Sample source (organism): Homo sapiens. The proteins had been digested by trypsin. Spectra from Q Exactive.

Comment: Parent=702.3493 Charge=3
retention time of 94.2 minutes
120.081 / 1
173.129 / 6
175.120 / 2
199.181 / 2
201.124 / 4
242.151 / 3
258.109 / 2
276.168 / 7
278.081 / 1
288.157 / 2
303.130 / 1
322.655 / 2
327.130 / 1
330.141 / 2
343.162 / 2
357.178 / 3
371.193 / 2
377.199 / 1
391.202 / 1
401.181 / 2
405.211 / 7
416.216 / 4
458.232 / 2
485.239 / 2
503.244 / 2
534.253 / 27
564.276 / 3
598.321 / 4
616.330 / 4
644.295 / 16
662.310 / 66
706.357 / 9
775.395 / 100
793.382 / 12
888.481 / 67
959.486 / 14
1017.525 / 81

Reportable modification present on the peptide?
No, there is none to report.

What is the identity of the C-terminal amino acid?
Arginine, R.

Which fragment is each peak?
ion	m/z
y1 +R	175.120
y2 +T	276.168
y3 +E	405.211
y4 +E	534.253
y5 +Q	662.310
y6 +L	775.395
y7 +L	888.481
y8 +E	1017.525
b2 +SL	201.124
b3 +S	288.157
b5 +SQ	503.244
b6 +L	616.330
y5-H2O	644.295
y5-H2O(2+)	322.655
b4-H2O	357.178
b5-H2O	485.239
b6-H2O	598.321
a2	173.129
int. QL	242.151
int. QE	258.109
int. SSQ	303.130
int. QEL	371.193
int. LSSQ	416.216

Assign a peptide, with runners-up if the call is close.
SLSSQLQDTQELLQEETR
Chance of being right: 99%

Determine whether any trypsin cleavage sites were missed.
None present.

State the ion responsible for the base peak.
The ion at m/z 775.395 is y6, corresponding to the last 6 residues (LQEETR), charge 1+.

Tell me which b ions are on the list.
b2, b3, b5 and b6.